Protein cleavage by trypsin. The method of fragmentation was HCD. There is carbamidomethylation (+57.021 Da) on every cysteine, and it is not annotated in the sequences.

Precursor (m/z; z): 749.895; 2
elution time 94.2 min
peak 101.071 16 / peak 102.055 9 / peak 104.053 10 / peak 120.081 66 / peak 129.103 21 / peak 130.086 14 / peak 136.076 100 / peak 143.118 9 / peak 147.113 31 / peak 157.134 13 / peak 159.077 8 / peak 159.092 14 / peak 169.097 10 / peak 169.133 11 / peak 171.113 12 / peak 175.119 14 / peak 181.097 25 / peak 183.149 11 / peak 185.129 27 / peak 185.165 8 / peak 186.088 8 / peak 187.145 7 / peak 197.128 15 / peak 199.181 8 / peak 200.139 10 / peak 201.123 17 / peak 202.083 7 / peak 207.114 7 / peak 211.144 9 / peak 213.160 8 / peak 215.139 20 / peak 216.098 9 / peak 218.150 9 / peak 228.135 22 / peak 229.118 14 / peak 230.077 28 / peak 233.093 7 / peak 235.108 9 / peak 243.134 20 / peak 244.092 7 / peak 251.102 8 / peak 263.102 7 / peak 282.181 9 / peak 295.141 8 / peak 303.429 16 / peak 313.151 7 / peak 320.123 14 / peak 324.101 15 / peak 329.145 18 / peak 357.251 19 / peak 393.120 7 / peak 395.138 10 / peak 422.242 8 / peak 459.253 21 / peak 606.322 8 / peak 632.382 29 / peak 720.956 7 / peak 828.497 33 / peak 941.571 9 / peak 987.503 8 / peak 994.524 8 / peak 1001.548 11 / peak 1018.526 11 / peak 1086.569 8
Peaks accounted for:
m/z 147.113: y1
m/z 422.242: y4
m/z 632.382: y6
m/z 828.497: y8
m/z 941.571: y9
m/z 324.101: b2
m/z 129.103: y1-H2O
m/z 130.086: y1-NH3
m/z 393.120: b3-H2O
m/z 282.181: int(PIA)
m/z 395.138: int(CSF)
m/z 120.081: immonium F
m/z 136.076: immonium Y
ID: YCSFLPVPIAFGK (very strong, 99%)
Modified residues: only the fixed ones; Share of listed intensity explained: 36%; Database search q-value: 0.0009; Observed mass: 1497.775 Da; Stretches of unproven order: Y1-C2, S3-F4, P6-V7, P8-I9, A10-G12